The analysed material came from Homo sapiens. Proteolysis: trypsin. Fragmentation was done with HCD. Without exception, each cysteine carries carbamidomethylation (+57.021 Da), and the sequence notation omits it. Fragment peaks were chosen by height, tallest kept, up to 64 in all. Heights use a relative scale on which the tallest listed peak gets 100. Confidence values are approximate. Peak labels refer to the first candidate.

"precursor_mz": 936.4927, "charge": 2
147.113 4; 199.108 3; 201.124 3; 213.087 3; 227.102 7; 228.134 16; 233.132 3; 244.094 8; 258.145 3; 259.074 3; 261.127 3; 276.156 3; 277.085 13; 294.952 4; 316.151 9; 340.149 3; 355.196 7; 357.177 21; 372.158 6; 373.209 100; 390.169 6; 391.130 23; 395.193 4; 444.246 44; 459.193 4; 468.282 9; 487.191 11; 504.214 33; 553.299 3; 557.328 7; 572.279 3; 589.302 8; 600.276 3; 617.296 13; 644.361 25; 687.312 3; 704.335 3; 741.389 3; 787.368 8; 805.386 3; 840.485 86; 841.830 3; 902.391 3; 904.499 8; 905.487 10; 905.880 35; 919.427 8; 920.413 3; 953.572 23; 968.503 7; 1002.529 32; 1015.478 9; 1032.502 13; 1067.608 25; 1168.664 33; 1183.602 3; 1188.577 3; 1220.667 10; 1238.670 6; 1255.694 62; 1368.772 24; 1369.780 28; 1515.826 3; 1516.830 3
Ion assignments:
ion	m/z
y1 +K	147.113
y2 +E	276.156
y3 +P	373.209
y4 +A	444.246
y5 +L	557.328
y6 +S	644.361
y8 +PV	840.485
y9 +L	953.572
y10 +N	1067.608
y11 +T	1168.664
y12 +S	1255.694
y13 +L	1368.772
y14 +M(ox)	1515.826
b2 +IN	228.134
b3 +E	357.177
b4 +M(ox)	504.214
b5 +L	617.296
b6 +S	704.335
b7 +T	805.386
b8 +N	919.427
b9 +L	1032.502
y2-H2O	258.145
y3-H2O	355.196
y9-H2O 2+	468.282
y12-NH3	1238.670
b3-NH3	340.149
b4-NH3	487.191
b5-CH4SO	553.299
b5-NH3	600.276
b6-NH3	687.312
b7-H2O	787.368
b8-NH3	902.391
b9-CH4SO	968.503
b9-NH3	1015.478
a5	589.302
prec-CH4SO 2+	904.499
PE-CO internal	199.108
LS internal	201.124
PE internal	227.102
M(ox)L-CO internal	233.132
NE internal	244.094
EM(ox)-H2O internal	259.074
M(ox)L internal	261.127
EM(ox) internal	277.085
EM(ox)L-H2O internal	372.158
EM(ox)L internal	390.169
NEM(ox) internal	391.130
y13 isotope	1369.780
y14 isotope	1516.830
Likeliest peptide: INEM(ox)LSTNLPVSLAPEK
Estimated confidence: confident, 99%
PTMs: oxidation on M4; Molecular formula: C81H138N20O28S; Calculated monoisotopic mass: 1870.9710 Da; Explained intensity: 86%; Source protein: Spermatogenic leucine zipper protein 1 (SPZ1, Q9BXG8)